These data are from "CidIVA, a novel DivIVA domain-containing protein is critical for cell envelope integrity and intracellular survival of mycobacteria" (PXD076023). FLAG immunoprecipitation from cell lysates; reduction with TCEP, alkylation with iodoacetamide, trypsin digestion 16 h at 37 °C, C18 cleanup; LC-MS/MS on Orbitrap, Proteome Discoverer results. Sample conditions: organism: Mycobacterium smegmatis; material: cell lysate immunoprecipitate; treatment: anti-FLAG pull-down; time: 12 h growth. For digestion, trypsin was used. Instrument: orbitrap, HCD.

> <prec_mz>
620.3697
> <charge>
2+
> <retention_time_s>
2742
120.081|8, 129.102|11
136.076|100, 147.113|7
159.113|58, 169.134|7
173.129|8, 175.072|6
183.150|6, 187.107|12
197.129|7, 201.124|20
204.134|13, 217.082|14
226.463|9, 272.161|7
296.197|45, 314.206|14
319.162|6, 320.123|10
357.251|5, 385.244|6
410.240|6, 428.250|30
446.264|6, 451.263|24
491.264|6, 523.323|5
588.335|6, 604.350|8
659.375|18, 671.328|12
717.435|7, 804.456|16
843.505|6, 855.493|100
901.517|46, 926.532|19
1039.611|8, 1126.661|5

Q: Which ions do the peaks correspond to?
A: y1 +K (147.113), y4 +LGE (446.264), y6 +AA (588.335), y7 +A (659.375), y9 +PV (855.493), y9^2 (428.250), y10 +A (926.532), y11 +L (1039.611), y12 +S (1126.661), b2 +LS (201.124), b3 +L (314.206), b4 +A (385.244), y1-18 (129.102), b3-18 (296.197), a2 (173.129), a4 (357.251), internal PV-28 (169.134), internal PV (197.129), internal SLA (272.161), internal PVAAA (410.240), internal PVAAAL (523.323)

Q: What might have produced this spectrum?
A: LSLAPVAAALGEK
Conf.: confident
Runners-up: none close

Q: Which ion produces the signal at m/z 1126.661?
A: The signal at m/z 1126.661 is annotated y12: the last 12 residues (SLAPVAAALGEK), charge 1+.